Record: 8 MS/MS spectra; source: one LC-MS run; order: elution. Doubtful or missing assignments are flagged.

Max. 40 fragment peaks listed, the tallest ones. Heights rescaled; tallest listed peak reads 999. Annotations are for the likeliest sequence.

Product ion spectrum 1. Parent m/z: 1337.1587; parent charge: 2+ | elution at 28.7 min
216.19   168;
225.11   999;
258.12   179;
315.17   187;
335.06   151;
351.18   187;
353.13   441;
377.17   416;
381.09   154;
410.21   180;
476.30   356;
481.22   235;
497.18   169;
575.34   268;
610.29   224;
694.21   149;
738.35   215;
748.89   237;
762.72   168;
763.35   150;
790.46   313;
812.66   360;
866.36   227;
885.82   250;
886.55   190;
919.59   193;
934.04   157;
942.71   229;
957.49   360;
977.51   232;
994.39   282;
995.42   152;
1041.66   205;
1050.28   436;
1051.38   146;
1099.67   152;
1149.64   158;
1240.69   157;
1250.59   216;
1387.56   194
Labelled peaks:
| m/z | ion |
|---|---|
| 225.11 | b2 |
| 353.13 | b3 |
| 1050.28 | b18^2 |
| 377.17 | y3 |
| 812.66 | b14^2 |
| 476.30 | y4 |
| 790.46 | y7 |
| 994.39 | b9 |
| 575.34 | y5 |
| 481.22 | b5 |
| 866.36 | b8 |
| 610.29 | b6 |
| 1250.59 | b11 |
| 738.35 | b7 |
| 1387.56 | b12 |
| 410.21 | b4 |
| 258.12 | y2-H2O |
| 1149.64 | y10 |
| 1099.67 | b19^2 |
| 995.42 | b9 M+1 |
| 335.06 | b3-H2O |
Candidates:
1. SHQGAEQQQQQHHVFISQVVTEK - secure
Modified residues: none
Peptide ends: one end was not made by the enzyme

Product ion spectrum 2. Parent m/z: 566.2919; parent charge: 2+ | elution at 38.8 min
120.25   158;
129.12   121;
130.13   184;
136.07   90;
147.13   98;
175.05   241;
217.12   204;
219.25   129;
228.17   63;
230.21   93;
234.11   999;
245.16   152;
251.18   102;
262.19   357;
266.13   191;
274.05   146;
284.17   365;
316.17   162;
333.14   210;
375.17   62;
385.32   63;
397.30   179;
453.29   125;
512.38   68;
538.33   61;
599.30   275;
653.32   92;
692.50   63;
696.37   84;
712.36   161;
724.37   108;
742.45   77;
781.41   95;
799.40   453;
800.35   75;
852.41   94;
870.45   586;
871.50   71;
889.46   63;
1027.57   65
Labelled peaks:
| m/z | ion |
|---|---|
| 234.11 | a2 |
| 870.45 | y8 |
| 799.40 | y7 |
| 284.17 | y2 |
| 262.19 | b2 |
| 599.30 | y5 |
| 333.14 | b3 |
| 266.13 | y2-H2O |
| 130.13 | y1-NH3 |
| 397.30 | y3 |
| 316.17 | b3-NH3 |
| 712.36 | y6 |
| 120.25 | imm. F |
| 245.16 | b2-NH3 |
| 129.12 | y1-H2O |
| 147.13 | y1 |
| 781.41 | y7-H2O |
| 852.41 | y8-H2O |
| 800.35 | y7 M+1 |
| 871.50 | y8 M+1 |
| 512.38 | y4 |
Candidates:
1. NFASLSDLHK - secure
Modified residues: none
Peptide ends: one end was not made by the enzyme

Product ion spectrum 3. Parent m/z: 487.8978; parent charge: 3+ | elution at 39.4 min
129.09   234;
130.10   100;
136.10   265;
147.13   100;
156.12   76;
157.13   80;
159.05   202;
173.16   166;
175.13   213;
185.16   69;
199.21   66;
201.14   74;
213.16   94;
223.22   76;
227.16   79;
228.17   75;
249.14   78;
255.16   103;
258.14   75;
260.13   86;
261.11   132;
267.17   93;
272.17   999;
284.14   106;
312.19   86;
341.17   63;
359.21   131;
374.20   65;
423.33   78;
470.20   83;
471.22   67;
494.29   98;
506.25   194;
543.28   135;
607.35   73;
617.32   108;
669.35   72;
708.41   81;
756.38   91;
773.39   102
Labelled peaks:
| m/z | ion |
|---|---|
| 272.17 | y2 |
| 136.10 | imm. Y |
| 175.13 | y1 |
| 506.25 | y4 |
| 543.28 | b5 |
| 359.21 | y3 |
| 255.16 | y2-NH3 |
| 756.38 | y6 |
| 260.13 | b2 |
| 470.20 | b8-NH3^2 or b8-H2O^2 |
| 157.13 | y1-H2O |
| 669.35 | y5 |
| 341.17 | y3-H2O |
Candidates:
1. MKPGEYSYFSPR - secure
Modified residues: none
Peptide ends: one end was not made by the enzyme

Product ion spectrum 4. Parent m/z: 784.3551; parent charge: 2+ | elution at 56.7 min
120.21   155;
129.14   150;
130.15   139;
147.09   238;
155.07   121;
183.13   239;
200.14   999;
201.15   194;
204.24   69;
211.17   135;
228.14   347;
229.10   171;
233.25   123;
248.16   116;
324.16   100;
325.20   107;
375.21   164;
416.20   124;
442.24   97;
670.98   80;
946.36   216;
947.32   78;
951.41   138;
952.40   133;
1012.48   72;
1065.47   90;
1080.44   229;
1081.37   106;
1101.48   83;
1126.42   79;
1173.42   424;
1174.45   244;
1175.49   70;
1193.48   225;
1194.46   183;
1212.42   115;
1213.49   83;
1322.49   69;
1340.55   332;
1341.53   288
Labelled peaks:
| m/z | ion |
|---|---|
| 200.14 | a2 |
| 1173.42 | b10 |
| 228.14 | b2 |
| 1340.55 | y11 |
| 1341.53 | y11 M+1 |
| 1174.45 | b10 M+1 |
| 147.09 | y1 |
| 1080.44 | y9 |
| 1193.48 | y10 |
| 1194.46 | y10 M+1 |
| 375.21 | b3 |
| 120.21 | imm. F |
| 129.14 | y1-H2O |
| 951.41 | y8 |
| 211.17 | b2-NH3 |
| 248.16 | y2 |
| 1081.37 | y9 M+1 |
| 670.98 | y11^2 |
| 1322.49 | y11-H2O |
Candidates:
1. NIFIEC[Carbamidomethyl]TGTDFTK, carrying a sodium ion in place of a proton (+21.982 Da) at an undetermined site - probable

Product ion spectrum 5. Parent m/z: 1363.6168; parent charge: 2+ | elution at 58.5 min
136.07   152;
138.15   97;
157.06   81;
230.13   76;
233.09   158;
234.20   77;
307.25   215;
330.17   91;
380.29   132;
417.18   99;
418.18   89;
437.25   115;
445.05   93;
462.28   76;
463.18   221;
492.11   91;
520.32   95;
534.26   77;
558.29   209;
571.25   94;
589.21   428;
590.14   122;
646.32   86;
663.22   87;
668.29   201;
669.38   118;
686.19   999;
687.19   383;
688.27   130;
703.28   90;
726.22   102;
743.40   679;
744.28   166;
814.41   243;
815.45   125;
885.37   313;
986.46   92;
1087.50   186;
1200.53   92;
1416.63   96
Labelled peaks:
| m/z | ion |
|---|---|
| 686.19 | y6 |
| 743.40 | y7 |
| 589.21 | y5 |
| 687.19 | y6 M+1 |
| 885.37 | y9 |
| 814.41 | y8 |
| 307.25 | y2 |
| 668.29 | y6-H2O |
| 1087.50 | y11 |
| 744.28 | y7 M+1 |
| 136.07 | imm. Y |
| 815.45 | y8 M+1 |
| 590.14 | y5 M+1 |
| 726.22 | y7-NH3 |
| 417.18 | y3-H2O |
| 1416.63 | y14 |
| 571.25 | y5-H2O |
| 986.46 | y10 |
| 1200.53 | y12 |
| 492.11 | y4 |
| 663.22 | a7 |
| 157.06 | a2 |
Candidates:
1. ALNDGGYGPYSDVSEITTAAGPPGQC[Carbamidomethyl]K via the M+1 peak - uncertain
2. ALN[Deamidated]DGGYGPYSDVSEITTAAGPPGQC[Carbamidomethyl]K - uncertain

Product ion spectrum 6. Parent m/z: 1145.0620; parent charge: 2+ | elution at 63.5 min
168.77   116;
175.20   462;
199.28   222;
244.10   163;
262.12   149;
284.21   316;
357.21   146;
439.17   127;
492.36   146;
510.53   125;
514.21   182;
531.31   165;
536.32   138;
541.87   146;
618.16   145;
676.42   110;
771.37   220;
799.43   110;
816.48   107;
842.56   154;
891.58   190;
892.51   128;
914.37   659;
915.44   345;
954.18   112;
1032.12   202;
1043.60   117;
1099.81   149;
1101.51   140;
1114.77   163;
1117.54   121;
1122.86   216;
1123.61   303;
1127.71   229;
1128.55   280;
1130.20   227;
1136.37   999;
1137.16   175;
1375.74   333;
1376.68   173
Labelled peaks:
| m/z | ion |
|---|---|
| 1136.37 | p-H2O^2 |
| 914.37 | b8 |
| 175.20 | y1 |
| 915.44 | b8 M+1 |
| 1375.74 | y12 |
| 284.21 | b3 |
| 1128.55 | a10 |
| 199.28 | a2 |
| 771.37 | a7 |
| 1032.12 | y18^2 |
| 891.58 | y8 |
| 514.21 | y5-NH3 |
| 1376.68 | y12 M+1 |
| 531.31 | y5 |
| 244.10 | y2-H2O |
| 262.12 | y2 |
| 492.36 | a5 |
| 618.16 | y6 |
| 892.51 | y8 M+1 |
| 1043.60 | b9 |
| 954.18 | y16^2 |
| 799.43 | b7 |
Candidates:
1. IIGVHQEDELLEC[Carbamidomethyl]LSPATSR + a sodium ion in place of a proton (+21.982 Da) (site open) - probable

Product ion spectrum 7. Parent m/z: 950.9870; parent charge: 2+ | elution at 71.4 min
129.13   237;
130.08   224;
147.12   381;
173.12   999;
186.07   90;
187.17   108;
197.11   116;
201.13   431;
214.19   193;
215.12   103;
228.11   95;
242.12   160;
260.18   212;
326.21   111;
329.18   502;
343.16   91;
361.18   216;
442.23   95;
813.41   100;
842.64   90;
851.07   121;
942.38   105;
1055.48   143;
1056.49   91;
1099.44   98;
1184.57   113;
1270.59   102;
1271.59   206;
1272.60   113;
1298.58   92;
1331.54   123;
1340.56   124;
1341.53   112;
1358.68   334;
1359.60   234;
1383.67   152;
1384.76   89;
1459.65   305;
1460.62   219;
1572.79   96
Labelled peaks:
| m/z | ion |
|---|---|
| 173.12 | a2 |
| 329.18 | b3 |
| 201.13 | b2 |
| 147.12 | y1 |
| 1358.68 | y12 |
| 1459.65 | y13 |
| 129.13 | y1-H2O |
| 1359.60 | y12 M+1 |
| 1460.62 | y13 M+1 |
| 361.18 | y3 |
| 260.18 | y2 |
| 1271.59 | y11 |
| 242.12 | y2-H2O |
| 1383.67 | a13 |
| 1055.48 | y9 |
| 1340.56 | y12-H2O |
| 851.07 | y15^2 |
| 1184.57 | y10 |
| 1272.60 | y11 M+1 |
| 1341.53 | y12-H2O M+1 |
| 1270.59 | a12 |
| 1572.79 | y14 |
| 442.23 | b4 |
| 1298.58 | b12 |
| 343.16 | y3-H2O |
| 1056.49 | y9 M+1 |
Candidates:
1. TVQLTSSELESTLETLK with a sodium ion in place of a proton (+21.982 Da); the site is not settled - probable

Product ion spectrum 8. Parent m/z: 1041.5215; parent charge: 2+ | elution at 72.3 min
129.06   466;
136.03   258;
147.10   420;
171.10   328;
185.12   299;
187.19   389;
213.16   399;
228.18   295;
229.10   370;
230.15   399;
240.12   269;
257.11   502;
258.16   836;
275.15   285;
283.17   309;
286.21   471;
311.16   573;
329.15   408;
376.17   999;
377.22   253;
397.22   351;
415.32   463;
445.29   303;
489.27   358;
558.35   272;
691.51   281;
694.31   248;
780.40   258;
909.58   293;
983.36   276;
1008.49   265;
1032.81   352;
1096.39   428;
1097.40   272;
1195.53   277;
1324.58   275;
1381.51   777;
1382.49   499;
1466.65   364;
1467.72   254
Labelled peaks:
| m/z | ion |
|---|---|
| 376.17 | y3 |
| 258.16 | y2-NH3 |
| 1381.51 | b13 |
| 311.16 | b4-H2O |
| 257.11 | y2-H2O |
| 1382.49 | b13 M+1 |
| 129.06 | y1-H2O |
| 1096.39 | b10 |
| 147.10 | y1 |
| 329.15 | b4 |
| 489.27 | y4 |
| 1032.81 | p-H2O^2 |
| 171.10 | b2 |
| 228.18 | b3 |
| 275.15 | y2 |
| 1195.53 | b11 |
| 983.36 | b9 |
| 1324.58 | b12 |
| 1097.40 | b10 M+1 |
| 377.22 | y3 M+1 |
Candidates:
1. LGGTIDDC[Carbamidomethyl]ELVEGLVLTQK plus a sodium ion in place of a proton (+21.982 Da), site not determined - probable

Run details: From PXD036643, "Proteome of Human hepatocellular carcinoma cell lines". Sample origin: Homo sapiens. Enzyme used for proteolysis: trypsin. The measurements used Q Exactive HF as the mass spectrometer and HCD for fragmentation. Fragments were measured at unit resolution, so match them within 0.5 m/z.